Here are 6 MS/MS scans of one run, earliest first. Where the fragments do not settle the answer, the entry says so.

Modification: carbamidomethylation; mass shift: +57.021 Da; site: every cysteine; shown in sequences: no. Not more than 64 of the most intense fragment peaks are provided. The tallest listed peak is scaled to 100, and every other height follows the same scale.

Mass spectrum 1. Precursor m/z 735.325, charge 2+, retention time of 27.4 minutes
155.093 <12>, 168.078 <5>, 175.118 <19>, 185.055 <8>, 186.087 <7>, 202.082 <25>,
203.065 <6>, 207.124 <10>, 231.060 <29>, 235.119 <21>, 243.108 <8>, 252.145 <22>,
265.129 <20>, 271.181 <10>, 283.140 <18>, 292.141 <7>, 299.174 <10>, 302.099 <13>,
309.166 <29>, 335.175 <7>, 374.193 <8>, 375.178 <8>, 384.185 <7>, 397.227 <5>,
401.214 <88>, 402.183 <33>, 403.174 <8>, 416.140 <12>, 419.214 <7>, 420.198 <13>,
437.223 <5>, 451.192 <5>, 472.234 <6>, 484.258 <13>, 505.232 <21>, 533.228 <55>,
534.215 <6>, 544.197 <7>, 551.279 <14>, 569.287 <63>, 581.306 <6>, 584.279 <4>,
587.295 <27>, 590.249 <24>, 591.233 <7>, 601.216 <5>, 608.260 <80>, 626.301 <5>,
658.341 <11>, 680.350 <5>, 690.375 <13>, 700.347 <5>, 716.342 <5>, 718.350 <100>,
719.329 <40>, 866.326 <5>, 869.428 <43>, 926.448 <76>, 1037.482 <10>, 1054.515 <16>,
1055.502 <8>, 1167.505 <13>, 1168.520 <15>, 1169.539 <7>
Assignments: 175.118 y_1 +R, 401.214 y_3 +PE, 587.295 y_4 +W, 658.341 y_5 +A, 869.428 y_7 +PN, 926.448 y_8 +G, 1054.515 y_9 +Q, 231.060 b_2 +DD, 302.099 b_3 +A, 416.140 b_4 +N, 544.197 b_5 +Q, 601.216 b_6 +G, 384.185 y_3-NH3, 569.287 y_4-H2O, 1037.482 y_9-NH3, 866.326 b_9-NH3, 203.065 a_2, 283.140 int(QGP)
Peptide call: DDANQGPNAWPER
Probability correct: 0.99
Protein: Phosphoenolpyruvate-dependent phosphotransferase system (ptsP, P37177) | Observed mass: 1468.635 Da | Order not shown by the fragments: P7-N8, P11-E12

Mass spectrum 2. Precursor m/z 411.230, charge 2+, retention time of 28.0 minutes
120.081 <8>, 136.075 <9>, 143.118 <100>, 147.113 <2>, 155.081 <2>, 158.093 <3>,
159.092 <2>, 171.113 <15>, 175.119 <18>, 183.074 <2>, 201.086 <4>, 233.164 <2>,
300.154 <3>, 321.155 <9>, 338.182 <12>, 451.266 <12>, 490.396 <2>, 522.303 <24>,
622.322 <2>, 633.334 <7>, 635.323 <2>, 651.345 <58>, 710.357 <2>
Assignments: 175.119 y_1 +R, 338.182 y_2 +Y, 451.266 y_3 +L, 522.303 y_4 +A, 651.345 y_5 +E, 171.113 b_2 +GI, 300.154 b_3 +E, 158.093 y_1-NH3, 321.155 y_2-NH3, 633.334 y_5-H2O, 143.118 a_2, 183.074 int(EA-H2O), 201.086 int(EA), 136.075 Y immonium
Peptide call: GIEALYR
Probability correct: 0.99
Protein: Bifunctional polymyxin resistance protein ArnA (arnA, Q8XDZ3) | Observed mass: 820.445 Da | Order not shown by the fragments: G1-I2

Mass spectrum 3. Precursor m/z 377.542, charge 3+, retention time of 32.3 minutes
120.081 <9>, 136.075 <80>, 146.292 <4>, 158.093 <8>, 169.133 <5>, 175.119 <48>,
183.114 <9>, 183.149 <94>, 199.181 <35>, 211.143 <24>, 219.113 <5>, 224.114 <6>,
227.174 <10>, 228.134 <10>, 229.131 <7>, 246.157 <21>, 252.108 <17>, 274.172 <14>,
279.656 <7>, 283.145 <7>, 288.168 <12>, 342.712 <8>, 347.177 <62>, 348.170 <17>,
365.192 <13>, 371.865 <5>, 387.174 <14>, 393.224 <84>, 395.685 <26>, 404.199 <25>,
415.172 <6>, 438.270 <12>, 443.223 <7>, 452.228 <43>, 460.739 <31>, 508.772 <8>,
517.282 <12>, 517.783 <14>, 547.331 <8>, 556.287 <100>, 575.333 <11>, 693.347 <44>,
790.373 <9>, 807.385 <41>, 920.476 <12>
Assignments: 175.119 y_1 +R, 246.157 y_2 +A, 393.224 y_3 +F, 556.287 y_4 +Y, 693.347 y_5 +H, 347.177 y_5++, 807.385 y_6 +N, 404.199 y_6++, 920.476 y_7 +L, 460.739 y_7++, 517.282 y_8++ +I, 211.143 b_2 +PI, 438.270 b_4 +LN, 575.333 b_5 +H, 288.168 b_5++, 158.093 y_1-NH3, 229.131 y_2-NH3, 395.685 y_6-NH3++, 452.228 y_7-NH3++, 508.772 y_8-NH3++, 279.656 b_5-NH3++, 183.149 a_2, 547.331 a_5, 371.865 prec-NH3+++, 199.181 int(IL-CO), 219.113 int(FA), 224.114 int(NH-CO), 227.174 int(IL), 228.134 int(LN), 252.108 int(NH), 365.192 int(LNH), 415.172 int(NHY), 120.081 F immonium, 136.075 Y immonium, 517.783 y_8++ isotope
Peptide call: PILNHYFAR
Probability correct: 0.99
Protein: Arylamine N-acetyltransferase (nhoA, P77567) | Observed mass: 1129.604 Da | Order not shown by the fragments: none

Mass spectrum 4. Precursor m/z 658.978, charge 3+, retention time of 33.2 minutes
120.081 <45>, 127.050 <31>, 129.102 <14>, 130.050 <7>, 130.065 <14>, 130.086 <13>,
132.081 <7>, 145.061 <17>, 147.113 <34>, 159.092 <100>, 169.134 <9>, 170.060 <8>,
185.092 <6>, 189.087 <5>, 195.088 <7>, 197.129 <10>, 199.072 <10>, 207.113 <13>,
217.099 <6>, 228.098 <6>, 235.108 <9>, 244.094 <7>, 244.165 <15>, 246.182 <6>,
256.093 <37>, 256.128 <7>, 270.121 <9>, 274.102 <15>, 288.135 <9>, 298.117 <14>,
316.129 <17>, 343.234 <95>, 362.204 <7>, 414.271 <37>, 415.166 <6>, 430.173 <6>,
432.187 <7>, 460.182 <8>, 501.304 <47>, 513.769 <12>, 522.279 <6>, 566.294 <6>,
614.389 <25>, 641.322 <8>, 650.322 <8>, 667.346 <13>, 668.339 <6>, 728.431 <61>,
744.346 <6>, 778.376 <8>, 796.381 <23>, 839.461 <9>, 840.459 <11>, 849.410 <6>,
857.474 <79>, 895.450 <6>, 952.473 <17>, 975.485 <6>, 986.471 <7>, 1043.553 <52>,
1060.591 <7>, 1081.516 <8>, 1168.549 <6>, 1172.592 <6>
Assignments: 147.113 y_1 +K, 244.165 y_2 +P, 778.376 y_7, 849.410 y_8 +A, 986.471 y_9 +H, 195.088 b_2 +HG, 129.102 y_1-H2O, 130.086 y_1-NH3, 120.081 F immonium
Peptide call: HGADLFM[Oxidation]SIHADGFTNPK at M+1
Probability correct: 0.75
Observed mass: 1973.912 Da (M+1 peak)

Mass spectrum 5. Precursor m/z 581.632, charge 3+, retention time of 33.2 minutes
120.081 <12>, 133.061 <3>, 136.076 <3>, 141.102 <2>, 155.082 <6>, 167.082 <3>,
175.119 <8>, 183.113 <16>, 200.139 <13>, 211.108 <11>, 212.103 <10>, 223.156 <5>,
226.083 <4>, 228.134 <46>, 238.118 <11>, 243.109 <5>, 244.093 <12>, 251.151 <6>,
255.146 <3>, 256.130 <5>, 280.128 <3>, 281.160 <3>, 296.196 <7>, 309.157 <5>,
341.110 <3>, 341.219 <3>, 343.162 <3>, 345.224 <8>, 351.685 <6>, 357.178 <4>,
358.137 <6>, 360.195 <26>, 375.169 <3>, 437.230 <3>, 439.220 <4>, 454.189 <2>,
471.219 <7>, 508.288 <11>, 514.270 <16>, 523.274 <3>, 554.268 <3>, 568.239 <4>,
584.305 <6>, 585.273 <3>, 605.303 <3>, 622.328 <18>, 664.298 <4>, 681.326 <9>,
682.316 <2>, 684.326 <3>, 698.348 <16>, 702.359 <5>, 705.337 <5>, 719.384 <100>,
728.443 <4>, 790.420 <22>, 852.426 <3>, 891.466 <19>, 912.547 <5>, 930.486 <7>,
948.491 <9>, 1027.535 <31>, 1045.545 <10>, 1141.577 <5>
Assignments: 175.119 y_1 +R, 345.224 y_3 +GI, 508.288 y_4 +Y, 622.328 y_5 +N, 719.384 y_6 +P, 360.195 y_6++, 790.420 y_7 +A, 891.466 y_8 +T, 948.491 y_9 +G, 1045.545 y_10 +P, 523.274 y_10++, 228.134 b_2 +LN, 341.219 b_3 +I, 584.305 b_5 +DQ, 698.348 b_6 +N, 852.426 b_8 +PG, 605.303 y_5-NH3, 702.359 y_6-NH3, 351.685 y_6-NH3++, 437.230 y_8-H2O++, 930.486 y_9-H2O, 1027.535 y_10-H2O, 514.270 y_10-H2O++, 1141.577 y_11-H2O, 211.108 b_2-NH3, 439.220 b_4-NH3, 681.326 b_6-NH3, 200.139 a_2, 155.082 int(PG), 212.103 int(NP), 238.118 int(PGT-H2O), 243.109 int(QN), 244.093 int(DQ), 256.130 int(PGT), 343.162 int(NID), 357.178 int(IDQ), 358.137 int(DQN), 375.169 int(PNY), 471.219 int(NIDQ), 136.076 Y immonium
Peptide call: LNIDQNPGTAPNYGIR
Probability correct: 0.75
Observed mass: 1741.874 Da

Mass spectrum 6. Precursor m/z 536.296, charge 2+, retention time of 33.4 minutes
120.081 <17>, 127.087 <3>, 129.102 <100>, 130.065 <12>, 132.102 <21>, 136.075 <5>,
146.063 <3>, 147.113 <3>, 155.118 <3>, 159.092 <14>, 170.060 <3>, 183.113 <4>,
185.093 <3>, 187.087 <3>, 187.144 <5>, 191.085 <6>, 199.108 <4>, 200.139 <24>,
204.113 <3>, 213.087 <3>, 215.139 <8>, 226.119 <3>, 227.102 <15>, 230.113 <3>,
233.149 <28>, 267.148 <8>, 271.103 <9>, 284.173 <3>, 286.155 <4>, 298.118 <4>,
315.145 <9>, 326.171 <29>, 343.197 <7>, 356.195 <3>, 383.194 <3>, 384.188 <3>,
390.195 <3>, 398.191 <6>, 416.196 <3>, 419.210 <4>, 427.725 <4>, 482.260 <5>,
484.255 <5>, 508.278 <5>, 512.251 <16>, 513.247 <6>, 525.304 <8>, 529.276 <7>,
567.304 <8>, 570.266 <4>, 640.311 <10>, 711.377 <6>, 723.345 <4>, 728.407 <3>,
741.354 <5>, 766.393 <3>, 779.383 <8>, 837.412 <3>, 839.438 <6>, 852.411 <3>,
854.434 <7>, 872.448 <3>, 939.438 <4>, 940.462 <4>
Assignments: 132.102 y_1 +L, 233.149 y_2 +T, 872.448 y_7, 200.139 b_2 +AK, 525.304 b_5 +PEV, 711.377 b_6 +W, 356.195 b_6++, 839.438 b_7 +Q, 215.139 y_2-H2O, 343.197 y_3-H2O, 529.276 y_4-H2O, 854.434 y_7-H2O, 183.113 b_2-NH3, 508.278 b_5-NH3, 326.171 int(PEV), 416.196 int(WQT), 512.251 int(PEVW), 640.311 int(PEVWQ), 741.354 int(PEVWQT), 159.092 W immonium
Peptide call: AKPEVWQTL
Probability correct: 0.98
Protein: 23S rRNA (guanine(745)-N(1))-methyltransferase (rlmA, P36999) | Observed mass: 1070.577 Da | Order not shown by the fragments: A1-K2, P3-V5

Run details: The study covers Escherichia coli and Saccharomyces cerevisiae. Sample details: material: recombinant Trx-Pol32 RBM (aa 248-264) fusion protein expressed in E. coli; treatment: in vitro kinase reaction with TAP-tagged Cdc7. Peptides were generated by digestion with trypsin. Setup: Orbitrap Exploris 480, HCD.